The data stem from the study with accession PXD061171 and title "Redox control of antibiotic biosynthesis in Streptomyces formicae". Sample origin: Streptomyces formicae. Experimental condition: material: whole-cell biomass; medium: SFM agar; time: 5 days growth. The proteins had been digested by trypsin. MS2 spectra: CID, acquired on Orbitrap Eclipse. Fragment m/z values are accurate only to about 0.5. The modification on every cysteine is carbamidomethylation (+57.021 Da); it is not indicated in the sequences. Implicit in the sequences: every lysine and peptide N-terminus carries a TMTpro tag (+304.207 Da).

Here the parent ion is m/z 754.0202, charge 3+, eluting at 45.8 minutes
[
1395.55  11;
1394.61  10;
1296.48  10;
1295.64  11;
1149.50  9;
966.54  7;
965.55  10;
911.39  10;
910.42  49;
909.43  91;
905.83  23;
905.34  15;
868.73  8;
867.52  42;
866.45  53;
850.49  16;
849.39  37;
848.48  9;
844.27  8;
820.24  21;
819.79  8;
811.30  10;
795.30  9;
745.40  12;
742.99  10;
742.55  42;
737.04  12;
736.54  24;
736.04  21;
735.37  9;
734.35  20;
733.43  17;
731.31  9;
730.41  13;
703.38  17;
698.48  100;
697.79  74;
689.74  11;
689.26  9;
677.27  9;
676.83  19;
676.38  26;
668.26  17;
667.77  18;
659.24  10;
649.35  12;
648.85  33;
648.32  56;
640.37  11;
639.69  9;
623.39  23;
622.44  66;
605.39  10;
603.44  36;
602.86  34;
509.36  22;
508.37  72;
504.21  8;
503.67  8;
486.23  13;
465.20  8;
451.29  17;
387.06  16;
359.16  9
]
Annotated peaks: 451.29 (y1) | 465.20 (b1) | 504.21 (b6 2+) | 508.37 (y2) | 509.36 (y2 isotope) | 605.39 (y3-NH3) | 622.44 (y3) | 623.39 (y3 isotope) | 648.32 (b8 2+) | 676.38 (y9 2+) | 697.79 (b9 2+) | 733.43 (y10 2+ or y4-H2O) | 795.30 (b4) | 819.79 (b11 2+) | 866.45 (y5) | 905.34 (b13 2+) | 909.43 (b5) | 910.42 (b5 isotope) | 965.55 (y6) | 966.54 (y6 isotope) | 1149.50 (b7-NH3) | 1295.64 (b8) | 1296.48 (b8 isotope) | 1394.61 (b9)
Hits:
1. CTDNNPCEVDENGK (confidence 99%)
Molecular formula: C78[13C]14H148N22[15N]4O35S2
Monoisotopic mass: 2259.0393 Da
Precursor error: -0.2 ppm
Intensity explained: 47%
Bonds covered: 9 of 13
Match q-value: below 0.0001
Neutral mass: 2259.039 Da